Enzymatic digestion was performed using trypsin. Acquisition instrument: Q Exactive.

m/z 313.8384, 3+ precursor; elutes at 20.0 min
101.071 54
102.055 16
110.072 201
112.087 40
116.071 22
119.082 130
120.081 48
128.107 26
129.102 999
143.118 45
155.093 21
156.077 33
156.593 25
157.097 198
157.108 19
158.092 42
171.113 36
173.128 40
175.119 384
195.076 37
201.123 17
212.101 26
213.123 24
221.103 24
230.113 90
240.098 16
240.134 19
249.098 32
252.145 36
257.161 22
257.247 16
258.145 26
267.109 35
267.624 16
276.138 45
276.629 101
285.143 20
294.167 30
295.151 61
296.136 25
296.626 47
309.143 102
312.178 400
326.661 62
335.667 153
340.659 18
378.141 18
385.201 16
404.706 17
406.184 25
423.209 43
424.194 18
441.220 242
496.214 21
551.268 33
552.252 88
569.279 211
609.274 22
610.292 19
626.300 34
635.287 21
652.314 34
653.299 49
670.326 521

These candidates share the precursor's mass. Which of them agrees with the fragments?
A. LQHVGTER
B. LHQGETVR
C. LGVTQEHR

LGVTQEHR, option C.

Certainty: 99%
Fragment matches:
m/z 101.071: Q immonium
m/z 102.055: E immonium
m/z 110.072: H immonium
m/z 112.087: R-NH3 immonium
m/z 129.102: internal-GV-CO
m/z 143.118: a2
m/z 156.593: y2²⁺
m/z 157.097: internal-GV
m/z 157.108: y1-H2O
m/z 158.092: y1-NH3
m/z 171.113: b2
m/z 173.128: internal-VT-CO
m/z 175.119: y1
m/z 201.123: internal-VT
m/z 212.101: internal-TQ-H2O
m/z 230.113: internal-TQ
m/z 240.134: internal-GVT-H2O
m/z 249.098: internal-EH-H2O
m/z 258.145: internal-GVT
m/z 267.109: internal-EH
m/z 276.138: y4-H2O²⁺
m/z 276.629: y4-NH3²⁺
m/z 285.143: y4²⁺
m/z 294.167: y2-H2O
m/z 295.151: y2-NH3
m/z 312.178: y2
m/z 326.661: y5-H2O²⁺
m/z 335.667: y5²⁺
m/z 385.201: y6²⁺
m/z 404.706: y7-H2O²⁺
m/z 423.209: y3-H2O
m/z 424.194: y3-NH3
m/z 441.220: y3
m/z 496.214: internal-TQEH
m/z 551.268: y4-H2O
m/z 552.252: y4-NH3
m/z 569.279: y4
m/z 652.314: y5-H2O
m/z 653.299: y5-NH3
m/z 670.326: y5